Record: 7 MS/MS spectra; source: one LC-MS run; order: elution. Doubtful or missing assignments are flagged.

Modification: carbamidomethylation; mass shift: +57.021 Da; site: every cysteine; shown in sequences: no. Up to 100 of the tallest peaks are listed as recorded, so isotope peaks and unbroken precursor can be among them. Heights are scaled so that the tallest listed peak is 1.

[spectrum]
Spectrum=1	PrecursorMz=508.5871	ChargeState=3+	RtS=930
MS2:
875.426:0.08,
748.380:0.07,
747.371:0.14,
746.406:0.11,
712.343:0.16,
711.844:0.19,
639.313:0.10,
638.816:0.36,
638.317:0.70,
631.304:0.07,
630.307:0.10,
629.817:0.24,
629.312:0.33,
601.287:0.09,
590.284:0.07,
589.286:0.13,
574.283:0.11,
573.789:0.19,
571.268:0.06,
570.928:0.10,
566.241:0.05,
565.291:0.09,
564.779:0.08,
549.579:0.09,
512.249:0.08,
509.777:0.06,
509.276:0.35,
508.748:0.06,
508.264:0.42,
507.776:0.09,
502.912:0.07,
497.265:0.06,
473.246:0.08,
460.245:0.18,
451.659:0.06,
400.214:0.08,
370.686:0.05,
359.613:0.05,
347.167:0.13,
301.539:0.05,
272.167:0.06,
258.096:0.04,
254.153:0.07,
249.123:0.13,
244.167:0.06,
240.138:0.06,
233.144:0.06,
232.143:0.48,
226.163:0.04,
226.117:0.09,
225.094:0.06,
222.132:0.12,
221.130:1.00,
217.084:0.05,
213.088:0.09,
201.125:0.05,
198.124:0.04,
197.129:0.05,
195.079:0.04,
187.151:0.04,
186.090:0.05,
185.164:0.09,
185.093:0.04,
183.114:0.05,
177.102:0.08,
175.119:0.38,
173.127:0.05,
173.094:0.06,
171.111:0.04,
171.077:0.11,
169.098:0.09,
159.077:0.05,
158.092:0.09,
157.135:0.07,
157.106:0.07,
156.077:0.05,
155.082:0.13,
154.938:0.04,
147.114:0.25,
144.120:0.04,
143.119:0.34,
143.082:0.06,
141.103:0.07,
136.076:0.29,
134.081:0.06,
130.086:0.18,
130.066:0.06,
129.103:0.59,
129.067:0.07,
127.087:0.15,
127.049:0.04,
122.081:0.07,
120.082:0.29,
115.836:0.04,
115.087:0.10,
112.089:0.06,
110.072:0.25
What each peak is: 120.082 [immonium F], 158.092 [y1-NH3], 159.077 [GT internal], 175.119 [y1], 221.130 [a2], 222.132 [a2 isotope], 232.143 [y2], 233.144 [y2 isotope], 249.123 [b2], 347.167 [y3], 460.245 [y4], 502.912 [p-NH3+++], 564.779 [y10-H2O++], 573.789 [y10++], 589.286 [y5], 590.284 [y5 isotope], 629.312 [y11-H2O++], 629.817 [y11-H2O++ isotope], 638.317 [y11++], 638.816 [y11++ isotope], 639.313 [y11++ 2nd isotope], 711.844 [y12++], 712.343 [y12++ isotope], 747.371 [y7], 748.380 [y7 isotope], 875.426 [y8]
Best candidate: TFEEK(+14.02)QGTEIDGR
Probability: 0.65
Other possibilities: TFEE(+14.02)KQGTEIDGR (0.20)
From protein: Nucleolin (NCL, P19338)

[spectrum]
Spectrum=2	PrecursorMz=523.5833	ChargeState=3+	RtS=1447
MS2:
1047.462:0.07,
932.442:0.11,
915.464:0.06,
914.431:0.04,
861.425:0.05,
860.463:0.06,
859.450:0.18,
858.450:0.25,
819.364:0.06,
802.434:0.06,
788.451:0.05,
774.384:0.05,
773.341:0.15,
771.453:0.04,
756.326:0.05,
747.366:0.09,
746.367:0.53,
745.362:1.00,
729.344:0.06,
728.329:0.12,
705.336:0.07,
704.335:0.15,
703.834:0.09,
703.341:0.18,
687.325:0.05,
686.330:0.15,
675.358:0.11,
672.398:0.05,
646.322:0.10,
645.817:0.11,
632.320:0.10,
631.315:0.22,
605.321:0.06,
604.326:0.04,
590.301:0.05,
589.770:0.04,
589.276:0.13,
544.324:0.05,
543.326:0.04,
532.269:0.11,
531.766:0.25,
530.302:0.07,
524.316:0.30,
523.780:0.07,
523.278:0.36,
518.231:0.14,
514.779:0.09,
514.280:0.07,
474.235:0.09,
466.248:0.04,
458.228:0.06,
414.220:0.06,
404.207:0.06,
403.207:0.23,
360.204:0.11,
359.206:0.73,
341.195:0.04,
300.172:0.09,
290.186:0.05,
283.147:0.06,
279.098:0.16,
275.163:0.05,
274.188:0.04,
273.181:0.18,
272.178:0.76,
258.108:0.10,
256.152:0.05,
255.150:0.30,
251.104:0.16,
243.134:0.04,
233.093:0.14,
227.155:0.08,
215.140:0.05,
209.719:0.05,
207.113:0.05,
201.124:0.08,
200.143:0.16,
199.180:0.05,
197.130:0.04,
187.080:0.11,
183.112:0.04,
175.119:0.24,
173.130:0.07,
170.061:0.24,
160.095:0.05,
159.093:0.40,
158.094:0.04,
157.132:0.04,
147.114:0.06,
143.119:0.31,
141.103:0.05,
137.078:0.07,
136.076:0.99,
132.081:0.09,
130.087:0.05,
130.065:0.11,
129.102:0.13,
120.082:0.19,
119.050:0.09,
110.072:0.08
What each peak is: 120.082 [immonium F], 136.076 [immonium Y], 137.078 [immonium Y isotope], 158.094 [y1-NH3], 175.119 [y1], 251.104 [a2], 279.098 [b2], 341.195 [y3-H2O], 359.206 [y3], 458.228 [y8++], 474.235 [y4], 531.766 [y9++], 532.269 [y9++ isotope], 589.276 [y10++], 645.817 [y11++], 646.322 [y11++ isotope], 703.341 [y12++], 756.326 [y7-NH3], 773.341 [y7], 915.464 [y8]
Best candidate: YDLDFK(+14.02)SPDDPSR
Probability: 0.90
Formula: C69H101N17O25
Bonds covered: 9 of 12
From protein: Alpha-enolase (ENO1, P06733)

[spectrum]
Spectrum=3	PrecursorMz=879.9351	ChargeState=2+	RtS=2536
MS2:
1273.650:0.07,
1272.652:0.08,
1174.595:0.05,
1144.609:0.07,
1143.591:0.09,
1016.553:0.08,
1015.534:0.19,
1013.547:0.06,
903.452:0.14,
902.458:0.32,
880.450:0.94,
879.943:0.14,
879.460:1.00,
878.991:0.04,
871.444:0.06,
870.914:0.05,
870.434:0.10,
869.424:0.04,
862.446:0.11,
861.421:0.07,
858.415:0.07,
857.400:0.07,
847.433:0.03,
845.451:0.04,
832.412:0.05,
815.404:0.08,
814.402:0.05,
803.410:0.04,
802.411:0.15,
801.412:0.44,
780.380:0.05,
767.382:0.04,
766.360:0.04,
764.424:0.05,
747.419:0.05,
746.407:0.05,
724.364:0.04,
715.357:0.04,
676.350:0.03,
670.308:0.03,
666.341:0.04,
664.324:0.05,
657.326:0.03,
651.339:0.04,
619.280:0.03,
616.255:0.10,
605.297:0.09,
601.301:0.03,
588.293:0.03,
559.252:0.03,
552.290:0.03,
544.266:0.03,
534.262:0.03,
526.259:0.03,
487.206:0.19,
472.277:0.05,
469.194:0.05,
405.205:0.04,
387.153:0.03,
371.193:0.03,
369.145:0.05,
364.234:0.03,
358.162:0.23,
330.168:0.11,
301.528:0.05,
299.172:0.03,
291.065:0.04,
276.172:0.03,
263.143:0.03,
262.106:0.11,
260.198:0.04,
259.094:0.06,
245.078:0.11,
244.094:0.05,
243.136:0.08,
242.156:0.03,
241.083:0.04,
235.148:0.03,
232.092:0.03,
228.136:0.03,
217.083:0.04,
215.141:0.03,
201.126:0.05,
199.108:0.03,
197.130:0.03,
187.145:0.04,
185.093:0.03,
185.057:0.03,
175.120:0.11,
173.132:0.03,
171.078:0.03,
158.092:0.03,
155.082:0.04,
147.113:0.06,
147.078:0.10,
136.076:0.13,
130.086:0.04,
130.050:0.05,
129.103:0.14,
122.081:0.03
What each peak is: 158.092 [y1-NH3], 175.120 [y1], 187.145 [LT-CO internal], 197.130 [PV internal], 199.108 [TP internal], 215.141 [LT internal], 217.083 [a2], 241.083 [EE-H2O internal], 243.136 [EL internal], 245.078 [b2], 259.094 [EE internal], 276.172 [y2], 330.168 [a3], 358.162 [b3], 369.145 [EEQ-H2O internal], 371.193 [EQL internal], 387.153 [EEQ internal], 405.205 [y3], 469.194 [b4-H2O], 487.206 [b4], 534.262 [y4], 605.297 [y5], 616.255 [b5], 801.412 [y7], 802.411 [y7 isotope], 803.410 [y7 2nd isotope], 857.400 [b7], 870.914 [p-H2O++], 902.458 [y8], 1015.534 [y9], 1143.591 [y10], 1272.652 [y11], 1273.650 [y11 isotope]
Best candidate: (+27.99)-SELEEQLTPVAEETR
Probability: 0.85
Formula: C73H119N19O31
Bonds covered: 12 of 14
From protein: Apolipoprotein E (APOE, P02649)

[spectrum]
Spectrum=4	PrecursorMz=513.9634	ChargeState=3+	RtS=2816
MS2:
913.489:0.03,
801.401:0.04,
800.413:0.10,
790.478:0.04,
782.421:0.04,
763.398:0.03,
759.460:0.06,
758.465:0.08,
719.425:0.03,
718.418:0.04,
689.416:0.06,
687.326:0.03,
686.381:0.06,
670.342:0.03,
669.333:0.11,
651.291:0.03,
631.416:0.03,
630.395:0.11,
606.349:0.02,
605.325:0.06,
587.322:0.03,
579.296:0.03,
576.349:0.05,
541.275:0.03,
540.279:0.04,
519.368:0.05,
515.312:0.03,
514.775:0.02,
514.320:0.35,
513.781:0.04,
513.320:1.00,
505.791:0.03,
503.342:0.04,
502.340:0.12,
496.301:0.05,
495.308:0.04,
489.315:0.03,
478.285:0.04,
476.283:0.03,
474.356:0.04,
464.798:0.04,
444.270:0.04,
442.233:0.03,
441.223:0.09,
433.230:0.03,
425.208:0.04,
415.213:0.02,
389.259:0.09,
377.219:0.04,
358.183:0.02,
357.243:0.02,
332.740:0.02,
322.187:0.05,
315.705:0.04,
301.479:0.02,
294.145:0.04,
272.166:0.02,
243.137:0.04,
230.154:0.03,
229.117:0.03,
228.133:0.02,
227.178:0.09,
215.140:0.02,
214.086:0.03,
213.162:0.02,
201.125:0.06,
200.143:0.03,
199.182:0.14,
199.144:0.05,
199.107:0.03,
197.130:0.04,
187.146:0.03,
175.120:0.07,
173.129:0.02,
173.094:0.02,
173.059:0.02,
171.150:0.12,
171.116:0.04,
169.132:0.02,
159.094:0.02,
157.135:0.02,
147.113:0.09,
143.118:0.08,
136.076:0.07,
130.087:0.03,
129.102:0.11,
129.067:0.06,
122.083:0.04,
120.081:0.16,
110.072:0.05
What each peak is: 120.081 [immonium F], 129.102 [y1-H2O], 130.087 [y1-NH3], 147.113 [y1], 294.145 [y2], 315.705 [b5++], 377.219 [y3-CH4SO], 389.259 [b3], 441.223 [y3], 502.340 [b4], 503.342 [b4 isotope], 540.279 [y4], 630.395 [b5], 669.333 [y5], 670.342 [y5 isotope], 718.418 [y6-CH4SO], 719.425 [y6-CH4SO isotope], 758.465 [b6], 782.421 [y6]
Best candidate: K(+14.02)VFLQQLEVFM(+15.99)K
Probability: 0.90
Formula: C73H118N16O18S
Bonds covered: 9 of 11
From protein: Betaine--homocysteine S-methyltransferase 1 (BHMT, Q93088)

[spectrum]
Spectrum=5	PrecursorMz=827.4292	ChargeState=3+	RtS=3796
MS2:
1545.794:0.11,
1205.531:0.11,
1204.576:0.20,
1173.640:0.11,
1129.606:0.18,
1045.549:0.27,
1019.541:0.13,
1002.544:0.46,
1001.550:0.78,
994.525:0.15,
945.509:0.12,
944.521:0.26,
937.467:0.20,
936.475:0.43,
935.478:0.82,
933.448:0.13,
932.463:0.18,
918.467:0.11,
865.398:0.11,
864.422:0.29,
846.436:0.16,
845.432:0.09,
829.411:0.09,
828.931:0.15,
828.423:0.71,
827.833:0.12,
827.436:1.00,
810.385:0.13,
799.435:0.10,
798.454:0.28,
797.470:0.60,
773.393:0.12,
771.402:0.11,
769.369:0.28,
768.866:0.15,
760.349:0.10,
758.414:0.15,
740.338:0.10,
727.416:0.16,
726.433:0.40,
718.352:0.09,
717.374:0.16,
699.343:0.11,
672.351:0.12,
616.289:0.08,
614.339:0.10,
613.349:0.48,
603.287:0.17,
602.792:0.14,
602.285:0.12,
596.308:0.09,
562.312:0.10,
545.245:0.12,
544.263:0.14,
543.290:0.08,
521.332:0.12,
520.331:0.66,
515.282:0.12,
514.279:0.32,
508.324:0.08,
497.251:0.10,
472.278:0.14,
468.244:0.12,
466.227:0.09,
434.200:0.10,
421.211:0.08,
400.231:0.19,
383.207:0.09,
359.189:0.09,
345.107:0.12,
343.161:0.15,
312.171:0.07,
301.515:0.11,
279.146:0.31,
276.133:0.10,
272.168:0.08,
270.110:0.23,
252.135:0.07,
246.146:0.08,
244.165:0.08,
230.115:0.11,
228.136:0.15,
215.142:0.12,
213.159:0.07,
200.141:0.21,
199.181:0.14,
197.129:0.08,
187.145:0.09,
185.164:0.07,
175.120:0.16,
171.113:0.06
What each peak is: 175.120 [y1], 185.164 [LV-CO internal], 213.159 [LV internal], 270.110 [PGD internal], 276.133 [FQ internal], 279.146 [b2], 359.189 [b6++], 383.207 [y3-NH3], 400.231 [y3], 468.244 [b8++], 497.251 [y4-NH3], 514.279 [y4], 515.282 [y4 isotope], 596.308 [y5-NH3], 602.792 [b11++], 613.349 [y5], 717.374 [b6], 726.433 [y6], 760.349 [b14-NH3++], 768.866 [b14++], 773.393 [y14++], 797.470 [y7], 846.436 [b7-H2O], 864.422 [b7], 935.478 [b8], 936.475 [b8 isotope], 944.521 [y8], 1001.550 [y9], 1002.544 [y9 isotope], 1129.606 [y10], 1204.576 [b11], 1545.794 [y14]
Best candidate: (+27.99)-HLISTHFAPGDFQGFALVNPQR
Probability: 0.70

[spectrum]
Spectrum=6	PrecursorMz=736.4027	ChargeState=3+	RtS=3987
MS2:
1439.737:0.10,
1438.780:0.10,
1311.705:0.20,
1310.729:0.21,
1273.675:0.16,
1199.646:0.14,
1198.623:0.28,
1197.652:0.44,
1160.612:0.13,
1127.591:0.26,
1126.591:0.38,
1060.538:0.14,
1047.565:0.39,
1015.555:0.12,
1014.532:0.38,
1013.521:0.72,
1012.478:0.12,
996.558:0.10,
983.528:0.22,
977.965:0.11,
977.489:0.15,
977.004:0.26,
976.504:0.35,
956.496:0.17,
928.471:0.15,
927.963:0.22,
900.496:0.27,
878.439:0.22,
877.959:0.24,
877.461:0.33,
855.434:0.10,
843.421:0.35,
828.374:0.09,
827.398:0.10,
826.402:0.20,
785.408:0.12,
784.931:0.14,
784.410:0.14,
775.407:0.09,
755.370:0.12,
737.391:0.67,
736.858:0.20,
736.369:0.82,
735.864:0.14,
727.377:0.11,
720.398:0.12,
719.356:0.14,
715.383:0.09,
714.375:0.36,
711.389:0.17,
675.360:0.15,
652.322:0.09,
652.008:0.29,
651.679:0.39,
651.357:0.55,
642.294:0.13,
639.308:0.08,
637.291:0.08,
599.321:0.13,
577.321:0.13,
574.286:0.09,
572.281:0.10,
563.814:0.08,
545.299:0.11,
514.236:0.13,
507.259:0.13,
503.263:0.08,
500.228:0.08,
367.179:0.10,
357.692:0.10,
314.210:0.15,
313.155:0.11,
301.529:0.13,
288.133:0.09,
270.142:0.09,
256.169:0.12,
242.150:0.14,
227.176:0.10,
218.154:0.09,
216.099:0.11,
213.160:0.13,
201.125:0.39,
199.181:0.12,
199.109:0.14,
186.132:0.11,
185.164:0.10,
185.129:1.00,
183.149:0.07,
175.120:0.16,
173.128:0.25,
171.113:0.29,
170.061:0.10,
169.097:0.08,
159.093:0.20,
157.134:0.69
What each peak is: 157.134 [a2], 159.093 [immonium W], 169.097 [AP internal], 171.113 [LG internal], 173.128 [TV-CO internal], 185.129 [b2], 186.132 [b2 isotope], 199.109 [PT internal], 201.125 [TV internal], 242.150 [QL internal], 256.169 [b3], 270.142 [APT internal], 288.133 [TW internal], 357.692 [y6++], 507.259 [y9++], 563.814 [y10++], 577.321 [y5], 599.321 [y11++], 711.389 [y13-NH3++], 714.375 [y6], 715.383 [y6 isotope], 755.370 [PTWEQL internal], 775.407 [y14-H2O++], 784.410 [y14++], 826.402 [y7-NH3], 827.398 [y7-NH3 isotope], 843.421 [y7], 877.461 [y15++], 877.959 [y15++ isotope], 927.963 [y16++], 928.471 [y16++ isotope], 956.496 [y8], 976.504 [y17++], 977.004 [y17++ isotope], 1013.521 [y9], 1014.532 [y9 isotope], 1126.591 [y10], 1127.591 [y10 isotope], 1197.652 [y11], 1310.729 [y12], 1438.780 [y13]
Best candidate: ALAPTWEQLALGLEHSE(+14.02)TVK
Probability: 0.65
Other possibilities: ALAPTWEQLALGLEHSETVK(+14.02) (0.20)
From protein: Thioredoxin domain-containing protein 5 (TXNDC5, Q8NBS9)

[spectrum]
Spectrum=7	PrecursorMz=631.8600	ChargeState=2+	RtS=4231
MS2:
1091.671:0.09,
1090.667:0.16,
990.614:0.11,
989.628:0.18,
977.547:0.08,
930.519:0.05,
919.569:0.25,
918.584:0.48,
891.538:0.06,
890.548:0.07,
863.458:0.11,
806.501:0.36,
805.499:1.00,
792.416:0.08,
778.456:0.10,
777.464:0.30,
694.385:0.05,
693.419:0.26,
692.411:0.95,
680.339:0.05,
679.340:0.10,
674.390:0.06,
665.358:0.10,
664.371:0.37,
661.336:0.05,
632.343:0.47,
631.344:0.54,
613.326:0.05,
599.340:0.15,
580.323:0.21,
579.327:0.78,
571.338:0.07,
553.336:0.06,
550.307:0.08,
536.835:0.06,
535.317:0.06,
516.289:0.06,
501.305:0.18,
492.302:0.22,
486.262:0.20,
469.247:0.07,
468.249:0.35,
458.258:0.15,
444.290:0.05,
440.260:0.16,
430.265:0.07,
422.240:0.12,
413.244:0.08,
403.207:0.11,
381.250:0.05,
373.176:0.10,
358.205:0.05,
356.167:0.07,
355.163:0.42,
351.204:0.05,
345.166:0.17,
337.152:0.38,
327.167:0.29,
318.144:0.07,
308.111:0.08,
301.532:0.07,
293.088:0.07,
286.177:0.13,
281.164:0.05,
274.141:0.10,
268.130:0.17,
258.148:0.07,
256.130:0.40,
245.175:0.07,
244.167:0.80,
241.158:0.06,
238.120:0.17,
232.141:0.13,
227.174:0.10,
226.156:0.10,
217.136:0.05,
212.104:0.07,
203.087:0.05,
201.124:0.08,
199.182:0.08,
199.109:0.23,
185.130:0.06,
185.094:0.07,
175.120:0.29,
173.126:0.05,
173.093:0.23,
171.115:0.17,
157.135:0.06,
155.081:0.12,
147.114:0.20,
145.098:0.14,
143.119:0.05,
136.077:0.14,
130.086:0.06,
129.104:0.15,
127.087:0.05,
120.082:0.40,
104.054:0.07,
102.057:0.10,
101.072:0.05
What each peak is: 129.104 [y1-H2O], 130.086 [y1-NH3], 136.077 [immonium Y], 147.114 [y1], 171.115 [a2], 199.109 [b2], 226.156 [y2-H2O], 244.167 [y2], 258.148 [a3], 268.130 [b3-H2O], 355.163 [b4-H2O], 356.167 [b4-H2O isotope], 373.176 [b4], 444.290 [y4], 468.249 [b5-H2O], 486.262 [b5], 501.305 [y5], 599.340 [b6], 664.371 [y6], 777.464 [y7], 890.548 [y8]
Best candidate: (+27.99)-GLSSLLYGSIPK
Probability: 0.85
Formula: C58H95N13O18
Bonds covered: 8 of 11
From protein: Tricarboxylate transport protein, mitochondrial (SLC25A1, P53007)

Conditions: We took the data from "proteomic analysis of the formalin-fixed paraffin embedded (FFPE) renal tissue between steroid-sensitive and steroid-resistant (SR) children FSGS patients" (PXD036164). The sample under study is from Homo sapiens. Experimental condition: material: kidney biopsy, formalin-fixed paraffin-embedded; clinical group: focal segmental glomerulosclerosis (children). The protease used was trypsin. Spectra were recorded on Q Exactive HF using HCD fragmentation.